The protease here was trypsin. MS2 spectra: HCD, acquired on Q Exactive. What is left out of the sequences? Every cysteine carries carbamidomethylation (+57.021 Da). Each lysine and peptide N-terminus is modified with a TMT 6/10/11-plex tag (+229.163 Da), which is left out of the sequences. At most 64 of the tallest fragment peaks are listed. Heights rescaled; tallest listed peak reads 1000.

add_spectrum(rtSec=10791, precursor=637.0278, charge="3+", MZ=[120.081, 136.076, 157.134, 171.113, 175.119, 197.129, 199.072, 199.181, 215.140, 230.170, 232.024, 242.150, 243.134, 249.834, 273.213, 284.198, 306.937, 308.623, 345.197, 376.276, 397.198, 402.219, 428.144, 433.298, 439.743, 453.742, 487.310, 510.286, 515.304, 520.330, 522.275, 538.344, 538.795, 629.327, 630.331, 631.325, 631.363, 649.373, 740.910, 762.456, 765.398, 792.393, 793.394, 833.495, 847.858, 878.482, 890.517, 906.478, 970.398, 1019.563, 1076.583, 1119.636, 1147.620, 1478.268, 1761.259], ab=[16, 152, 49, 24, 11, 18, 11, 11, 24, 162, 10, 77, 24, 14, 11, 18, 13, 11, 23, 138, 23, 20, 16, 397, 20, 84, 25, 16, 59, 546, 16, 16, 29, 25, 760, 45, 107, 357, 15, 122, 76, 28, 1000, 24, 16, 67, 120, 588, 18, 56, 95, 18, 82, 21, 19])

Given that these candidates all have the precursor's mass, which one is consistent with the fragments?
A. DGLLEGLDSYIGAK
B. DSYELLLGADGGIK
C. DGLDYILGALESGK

C fits best.

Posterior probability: 99%
Matched peaks: 376.28 y1, 433.30 y2, 520.33 y3, 649.37 y4, 762.46 y5, 833.50 y6, 890.52 y7, 345.20 b1, 402.22 b2, 515.30 b3, 630.33 b4, 793.39 b5, 906.48 b6, 1019.56 b7, 1076.58 b8, 1147.62 b9, 631.36 y4-H2O, 487.31 a3, 765.40 a5, 878.48 a6, 171.11 int GL, 215.14 int LE-CO, 242.15 int LGA, 243.13 int LE, 284.20 int ILG, 136.08 Y immonium, 230.17 intact tag